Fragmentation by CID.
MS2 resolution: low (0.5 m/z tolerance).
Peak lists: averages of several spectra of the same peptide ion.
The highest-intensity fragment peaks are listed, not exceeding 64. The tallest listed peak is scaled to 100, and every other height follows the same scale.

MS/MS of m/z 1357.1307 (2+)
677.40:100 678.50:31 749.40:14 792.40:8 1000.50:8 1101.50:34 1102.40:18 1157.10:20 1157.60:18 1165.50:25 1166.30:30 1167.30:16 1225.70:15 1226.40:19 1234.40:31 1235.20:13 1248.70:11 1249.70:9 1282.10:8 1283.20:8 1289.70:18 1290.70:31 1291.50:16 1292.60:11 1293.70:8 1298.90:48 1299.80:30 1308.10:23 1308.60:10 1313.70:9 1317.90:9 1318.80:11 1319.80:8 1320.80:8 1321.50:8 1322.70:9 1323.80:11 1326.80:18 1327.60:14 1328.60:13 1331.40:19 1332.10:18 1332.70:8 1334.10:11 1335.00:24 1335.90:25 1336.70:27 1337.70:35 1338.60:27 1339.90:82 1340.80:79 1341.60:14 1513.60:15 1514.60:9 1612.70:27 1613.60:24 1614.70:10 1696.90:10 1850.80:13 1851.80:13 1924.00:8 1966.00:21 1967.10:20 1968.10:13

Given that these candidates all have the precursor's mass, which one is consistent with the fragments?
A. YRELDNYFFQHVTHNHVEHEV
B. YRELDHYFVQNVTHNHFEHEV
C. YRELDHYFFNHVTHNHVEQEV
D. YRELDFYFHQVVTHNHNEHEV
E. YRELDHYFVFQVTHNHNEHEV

A, sequence YRELDNYFFQHVTHNHVEHEV.

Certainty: 0.99
Peak assignments: 677.40 b(5), 678.50 b(5) 13C, 749.40 y(6), 1000.50 y(8), 1101.50 y(9) or b(8), 1234.40 b(19)++, 1248.70 b(9), 1249.70 b(9) 13C, 1298.90 b(20)++, 1337.70 y(11), 1338.60 y(11) 13C, 1513.60 b(11), 1514.60 b(11) 13C, 1612.70 y(13) or b(12), 1696.90 b(13)-NH3, 1850.80 b(14), 1851.80 b(14) 13C